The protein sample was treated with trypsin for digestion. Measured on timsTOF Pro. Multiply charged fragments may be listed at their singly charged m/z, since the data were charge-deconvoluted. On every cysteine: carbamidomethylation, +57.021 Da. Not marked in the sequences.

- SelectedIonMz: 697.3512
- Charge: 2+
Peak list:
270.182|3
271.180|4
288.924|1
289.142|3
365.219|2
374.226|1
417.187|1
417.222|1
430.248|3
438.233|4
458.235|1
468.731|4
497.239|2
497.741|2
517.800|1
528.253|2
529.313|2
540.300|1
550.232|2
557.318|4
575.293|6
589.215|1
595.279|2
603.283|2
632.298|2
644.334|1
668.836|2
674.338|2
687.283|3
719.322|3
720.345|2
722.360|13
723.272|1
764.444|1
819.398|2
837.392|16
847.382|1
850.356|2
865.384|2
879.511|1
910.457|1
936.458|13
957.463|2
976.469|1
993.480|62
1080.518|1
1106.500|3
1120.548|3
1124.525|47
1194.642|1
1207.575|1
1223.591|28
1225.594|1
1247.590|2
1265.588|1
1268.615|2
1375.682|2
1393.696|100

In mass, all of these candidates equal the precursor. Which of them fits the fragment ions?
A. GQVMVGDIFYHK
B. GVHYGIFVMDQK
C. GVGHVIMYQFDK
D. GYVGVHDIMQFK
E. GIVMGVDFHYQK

E fits best. b and y ions matched to peaks: 2 for A, 2 for B, 2 for C, 2 for D and 16 for E.

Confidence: 0.99
Marked peaks: 438.233: y3 | 575.293: y4 | 722.360: y5 | 837.392: y6 | 936.458: y7 | 468.731: y7 2+ | 993.480: y8 | 497.239: y8 2+ | 1124.525: y9 | 1223.591: y10 | 668.836: y11 2+ | 270.182: b3 | 458.235: b5 | 557.318: b6 | 819.398: b8 | 1247.590: b11 | 976.469: y8-NH3 | 1106.500: y9-H2O | 603.283: y10-H2O 2+ | 430.248: a5 | 529.313: a6 | 1393.696: precursor